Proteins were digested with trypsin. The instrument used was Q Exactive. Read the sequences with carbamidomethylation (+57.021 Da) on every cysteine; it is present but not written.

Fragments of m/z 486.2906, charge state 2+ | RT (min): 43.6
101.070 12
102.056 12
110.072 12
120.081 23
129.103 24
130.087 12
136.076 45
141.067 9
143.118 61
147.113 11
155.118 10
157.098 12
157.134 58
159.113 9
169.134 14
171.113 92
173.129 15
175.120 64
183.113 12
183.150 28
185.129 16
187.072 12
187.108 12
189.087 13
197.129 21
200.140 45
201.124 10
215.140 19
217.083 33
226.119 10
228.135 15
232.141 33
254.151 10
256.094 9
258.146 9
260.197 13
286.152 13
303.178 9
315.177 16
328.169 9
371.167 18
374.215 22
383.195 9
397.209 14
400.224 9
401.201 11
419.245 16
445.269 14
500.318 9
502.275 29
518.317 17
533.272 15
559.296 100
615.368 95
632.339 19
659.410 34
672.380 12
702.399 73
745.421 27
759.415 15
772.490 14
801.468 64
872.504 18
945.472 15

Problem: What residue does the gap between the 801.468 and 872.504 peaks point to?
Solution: Gap: 71.036 | Match: alanine (A) | Residue mass: 71.037

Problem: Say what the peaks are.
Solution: a2 at 143.118, b2 at 171.113, y1 at 175.120, AVS internal at 258.146, PVM internal at 328.169, y3 at 419.245, y4 at 518.317, y5 at 615.368, y6 at 702.399, y7 at 801.468, y8 at 872.504

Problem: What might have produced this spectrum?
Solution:
  VAVSPVMLR [confident]
Probably mixed in: AISEIGESLGGAAQR, charge 3, m/z 486.93; its peaks: b2 at 185.129, y2 at 303.178, y3 at 374.215, y5 at 502.275, y6 at 559.296, y7 at 672.380, y8 at 759.415, y10 at 945.472